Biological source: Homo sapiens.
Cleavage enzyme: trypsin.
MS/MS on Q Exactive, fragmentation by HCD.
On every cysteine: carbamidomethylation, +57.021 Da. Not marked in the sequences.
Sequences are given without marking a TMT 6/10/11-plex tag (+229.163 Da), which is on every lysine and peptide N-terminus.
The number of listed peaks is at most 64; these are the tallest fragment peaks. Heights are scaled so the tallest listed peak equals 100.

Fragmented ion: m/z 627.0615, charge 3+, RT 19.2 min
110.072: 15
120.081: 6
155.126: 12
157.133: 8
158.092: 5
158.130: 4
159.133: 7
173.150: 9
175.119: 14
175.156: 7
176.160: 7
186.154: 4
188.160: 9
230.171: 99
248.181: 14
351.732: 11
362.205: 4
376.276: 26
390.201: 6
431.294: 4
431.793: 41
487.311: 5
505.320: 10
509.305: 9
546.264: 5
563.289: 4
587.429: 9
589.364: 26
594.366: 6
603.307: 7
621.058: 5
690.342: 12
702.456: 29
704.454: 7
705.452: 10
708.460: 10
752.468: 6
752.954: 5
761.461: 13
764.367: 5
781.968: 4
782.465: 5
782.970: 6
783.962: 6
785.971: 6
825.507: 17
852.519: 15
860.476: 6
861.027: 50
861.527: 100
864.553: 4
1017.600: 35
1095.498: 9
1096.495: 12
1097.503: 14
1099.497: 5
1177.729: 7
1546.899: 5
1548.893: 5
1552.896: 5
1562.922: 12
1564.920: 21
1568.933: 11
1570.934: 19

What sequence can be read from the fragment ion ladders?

The precursor ion (m/z 627.0615, charge 3+) has a neutral mass of 1878.163 Da.

y ions: C-terminus first, starting mass water plus a proton (19.018):
y1 376.276: +357.258 = K(+229.16)
y2 505.320: +129.044 = E
y(n) 1177.729: +672.409 = a gap that this step does not resolve
From the final y ion to the full peptide (MH+): 701.44 = a gap, perhaps D + K(+229.16), after taking off the terminal +229.16

b ions, from the N-terminus, starting at a proton (1.007):
b1 587.429: +586.422 = K(+229.16) with the terminal +229.16
b2 702.456: +115.027 = D
b(n) 1017.600: +315.144 = a gap that this step does not resolve
Taking water and the last b ion from MH+ leaves 843.56 = a gap that this step does not resolve

Joining the ladders at b 1017.600 and y 505.320: 357.26 = K(+229.16)

The steps fix KD<gap 315.144>KEK, where a mass stands for residues that they leave open.

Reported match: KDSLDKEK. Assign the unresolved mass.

315.144: SLD, 315.143 by calculation
Whole peptide: calculated 1878.160 Da, measured 1878.163.

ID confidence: 0.98
Annotation:
whole tag 230.171
b2^2 351.732
y1 376.276
y3^2 431.793
y2-18 487.311
y2 505.320
b5^2 509.305
b1 587.429
y6^2 589.364
prec-18^3 621.058
b2 702.456
b5 1017.600
y6 1177.729